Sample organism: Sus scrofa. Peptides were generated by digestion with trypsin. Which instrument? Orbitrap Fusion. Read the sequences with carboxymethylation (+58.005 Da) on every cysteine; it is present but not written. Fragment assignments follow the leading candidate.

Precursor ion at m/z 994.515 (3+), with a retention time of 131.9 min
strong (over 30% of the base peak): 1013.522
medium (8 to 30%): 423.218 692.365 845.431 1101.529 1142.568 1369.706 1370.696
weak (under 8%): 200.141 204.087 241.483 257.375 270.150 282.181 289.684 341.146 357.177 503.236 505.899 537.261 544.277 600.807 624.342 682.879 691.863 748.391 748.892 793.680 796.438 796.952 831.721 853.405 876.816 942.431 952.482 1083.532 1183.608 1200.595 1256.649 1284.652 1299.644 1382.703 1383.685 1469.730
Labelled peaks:
845.431: y8+
423.218: y8++
1013.522: y10+ +PA
1142.568: y11+ +E
1369.706: y13+ +NL
1101.529: b10+
1200.595: b11+ +V
1083.532: b10-H2O+
1382.703: b13-H2O+
1383.685: b13-NH3+
341.146: int. PNE
357.177: int. EQV
Top hit: FTPNEQVEGVVVTLVNLEPAPGFSANPR [probable]
Modified residues: none
Elemental formula: C134H209N35O42
Calculated monoisotopic mass: 2980.5294 Da
Matched intensity: 55%
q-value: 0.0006
Measured neutral mass: 2980.523 Da
Order not fixed by the main ion series: F1-V10, V12-V15, N16-L17, P19-A20, P21-R28